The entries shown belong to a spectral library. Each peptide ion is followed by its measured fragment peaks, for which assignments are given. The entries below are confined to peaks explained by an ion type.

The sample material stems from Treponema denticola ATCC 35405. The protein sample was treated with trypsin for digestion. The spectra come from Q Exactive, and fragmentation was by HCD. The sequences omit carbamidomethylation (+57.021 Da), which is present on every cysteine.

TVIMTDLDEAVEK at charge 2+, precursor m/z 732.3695
129.102	173	y1-H2O
130.086	61	y1-NH3
147.113	103	y1
173.129	999	a2
201.124	744	b2
217.082	42	internal TD
217.137	179	internal IM-CO
229.119	64	internal DL
245.077	55	internal DE
245.133	58	internal IM
258.145	107	y2-H2O
276.156	106	y2
300.155	34	internal EAV
314.208	123	b3
316.114	104	internal DEA
348.123	51	internal MTD
375.225	98	y3
415.183	37	internal DEAV
429.198	54	internal LDEA
445.195	55	internal TDLD
446.262	125	y4
575.305	100	y5
690.332	65	y6
803.416	65	y7
918.445	66	y8
1019.490	165	y9
1150.530	85	y10
1263.618	56	y11
Match probability: 0.99